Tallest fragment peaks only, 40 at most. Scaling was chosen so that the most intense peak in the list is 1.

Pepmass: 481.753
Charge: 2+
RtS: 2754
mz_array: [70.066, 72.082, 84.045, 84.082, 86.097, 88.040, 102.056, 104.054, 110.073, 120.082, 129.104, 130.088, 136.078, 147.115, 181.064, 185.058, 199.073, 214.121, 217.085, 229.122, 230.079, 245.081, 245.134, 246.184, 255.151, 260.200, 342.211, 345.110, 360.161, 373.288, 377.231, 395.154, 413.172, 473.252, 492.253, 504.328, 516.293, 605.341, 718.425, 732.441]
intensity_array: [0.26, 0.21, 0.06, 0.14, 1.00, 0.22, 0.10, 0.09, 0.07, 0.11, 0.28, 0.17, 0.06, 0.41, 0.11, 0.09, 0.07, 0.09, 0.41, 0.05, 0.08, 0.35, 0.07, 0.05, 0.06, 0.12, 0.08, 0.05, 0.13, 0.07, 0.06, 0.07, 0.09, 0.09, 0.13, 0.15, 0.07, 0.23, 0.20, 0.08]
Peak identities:
72.082 immonium V
84.045 immonium E-H2O
84.082 immonium K-NH3
86.097 immonium L/I
88.040 a1
102.056 immonium E
104.054 immonium M
129.104 y1-H2O
130.088 y1-NH3
147.115 y1
217.085 a2
229.122 int ID
245.081 b2
246.184 y2
360.161 int IDM
473.252 int IIDM
492.253 y4
605.341 y5
718.425 y6
ID: DEIIDMVK 0.99
Elemental formula: C41H71N9O15S | Calculated mass: 961.4790 Da | Species: Homo sapiens | Observed mass: 961.491 Da | Cleavage: one end was not made by the enzyme | Order not fixed by the main ion series: D1-E2, D5-M6

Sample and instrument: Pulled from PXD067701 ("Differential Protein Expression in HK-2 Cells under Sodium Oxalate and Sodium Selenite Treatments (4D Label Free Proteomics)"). The origin of the sample is Homo sapiens. The sample: strain: HK-2; material: cells. The proteins had been digested by trypsin. Data were collected with HCD fragmentation on Q Exactive.